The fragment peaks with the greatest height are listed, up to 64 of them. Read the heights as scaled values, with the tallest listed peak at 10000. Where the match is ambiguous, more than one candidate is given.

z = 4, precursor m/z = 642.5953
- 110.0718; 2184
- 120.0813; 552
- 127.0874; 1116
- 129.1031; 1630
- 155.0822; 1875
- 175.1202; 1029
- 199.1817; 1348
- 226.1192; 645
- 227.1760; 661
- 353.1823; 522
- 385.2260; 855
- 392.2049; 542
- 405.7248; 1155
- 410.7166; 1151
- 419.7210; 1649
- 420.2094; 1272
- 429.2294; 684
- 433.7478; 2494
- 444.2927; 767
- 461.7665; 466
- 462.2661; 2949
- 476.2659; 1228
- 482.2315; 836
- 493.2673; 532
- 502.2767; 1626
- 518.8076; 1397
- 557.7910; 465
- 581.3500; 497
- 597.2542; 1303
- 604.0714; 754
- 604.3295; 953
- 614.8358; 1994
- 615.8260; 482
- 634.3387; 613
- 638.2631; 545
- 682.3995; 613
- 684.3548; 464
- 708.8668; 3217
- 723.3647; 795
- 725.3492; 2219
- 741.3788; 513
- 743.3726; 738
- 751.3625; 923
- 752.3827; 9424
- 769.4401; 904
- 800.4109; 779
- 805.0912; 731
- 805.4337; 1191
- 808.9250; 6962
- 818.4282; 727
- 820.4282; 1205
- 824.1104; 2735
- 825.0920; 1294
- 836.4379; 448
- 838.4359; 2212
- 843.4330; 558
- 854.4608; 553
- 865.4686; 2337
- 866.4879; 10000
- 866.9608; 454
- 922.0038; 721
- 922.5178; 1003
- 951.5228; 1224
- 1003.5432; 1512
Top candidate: PGPTEDKLILSMGPQHPSTHGVLR [confident, 99%]
PTMs: none; Molecular formula: C112H183N33O34S; Monoisotopic mass: 2566.3326 Da; Error: +7.6 ppm; Share of listed intensity explained: 79%; Backbone bonds with an ion: 19 of 23
Fragment ions:
866.4879 y(8)
752.3827 y(14)(2+)
808.9250 y(15)(2+)
708.8668 y(13)(2+)
824.1104 y(23)(3+)
433.7478 y(8)(2+)
865.4686 y(16)(2+)
725.3492 b(7)
838.4359 b(8)
110.0718 imm. H
614.8358 y(11)(2+)
155.0822 b(2)
419.7210 b(8)(2+)
502.2767 y(9)(2+)
1003.5432 y(9)
199.1817 int(LI-28)
597.2542 b(6)
476.2659 b(9)(2+)
951.5228 b(9)
820.4282 b(8)-18
410.7166 b(8)-18(2+)
127.0874 a(2)
175.1202 y(1)
769.4401 y(7)
385.2260 y(7)(2+)
482.2315 b(5)
800.4109 y(15)-17(2+)
444.2927 y(4)
604.0714 y(22)(4+)
743.3726 y(14)-18(2+)
805.0912 y(22)(3+)
922.0038 y(17)(2+)
429.2294 y(12)(3+)
227.1760 int(LI)
226.1192 int(PQ)
634.3387 y(12)-18(2+)
682.3995 y(6)
493.2673 y(9)-18(2+)
353.1823 b(4)
581.3500 y(5)
557.7910 y(10)-17(2+)
684.3548 int(PTEDKL)

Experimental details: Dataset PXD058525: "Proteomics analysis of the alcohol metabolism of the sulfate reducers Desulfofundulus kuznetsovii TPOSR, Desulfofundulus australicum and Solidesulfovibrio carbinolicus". Sample conditions: material: cells; genotype: wild type; treatment: electron donor: ethanol; dose: 20 mM; medium: sulfate basal medium with cobalt and vitamin B12; time: mid-exponential phase. The protease here was trypsin. These are HCD spectra acquired on Orbitrap Exploris 480.